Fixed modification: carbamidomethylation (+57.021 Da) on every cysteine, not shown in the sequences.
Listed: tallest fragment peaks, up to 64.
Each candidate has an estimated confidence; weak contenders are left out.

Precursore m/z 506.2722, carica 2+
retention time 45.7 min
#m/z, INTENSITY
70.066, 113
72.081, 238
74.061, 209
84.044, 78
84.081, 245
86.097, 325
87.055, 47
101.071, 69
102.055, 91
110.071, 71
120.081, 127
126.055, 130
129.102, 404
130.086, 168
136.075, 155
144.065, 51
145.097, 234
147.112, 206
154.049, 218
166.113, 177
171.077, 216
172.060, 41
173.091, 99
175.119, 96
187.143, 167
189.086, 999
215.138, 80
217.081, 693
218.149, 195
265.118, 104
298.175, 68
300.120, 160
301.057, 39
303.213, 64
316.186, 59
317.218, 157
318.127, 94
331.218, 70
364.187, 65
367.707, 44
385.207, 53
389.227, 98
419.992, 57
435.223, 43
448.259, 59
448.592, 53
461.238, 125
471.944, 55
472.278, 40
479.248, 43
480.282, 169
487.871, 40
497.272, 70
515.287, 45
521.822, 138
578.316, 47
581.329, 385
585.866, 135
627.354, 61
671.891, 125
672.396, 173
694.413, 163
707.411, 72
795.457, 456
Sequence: SETLTYVAK [99%]
PTMs: none
Calculated monoisotopic mass: 1010.5284 Da
Explained intensity: 66%
Cleavages seen: 7 of 8
Neutral mass: 1010.530 Da
Residues whose order the peaks leave open: S1-E2
Ions assigned:
72.081 V immonium
74.061 T immonium
84.044 E-H2O immonium
84.081 K-NH3 immonium
86.097 L/I immonium
102.055 E immonium
129.102 y1-H2O
130.086 y1-NH3
136.075 Y immonium
147.112 y1
187.143 internal TL-CO
189.086 a2
215.138 internal TL
217.081 b2
218.149 y2
265.118 internal TY
298.175 internal TLT-H2O
300.120 b3-H2O
316.186 internal TLT
317.218 y3
318.127 b3
364.187 internal TYV
389.227 y7-H2O++
435.223 internal TYVA
479.248 internal TLTY
480.282 y4
581.329 y5
694.413 y6
795.457 y7

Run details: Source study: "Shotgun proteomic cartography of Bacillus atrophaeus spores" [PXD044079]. The material is from Bacillus atrophaeus ATCC 9372. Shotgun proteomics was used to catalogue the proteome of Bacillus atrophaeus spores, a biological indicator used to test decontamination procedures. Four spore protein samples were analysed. The sample: strain: ATCC 9372; material: spores; extract: SDS-PAGE single band, trypsin digest. Proteins were subjected to digestion with trypsin. Data acquired on Q Exactive HF.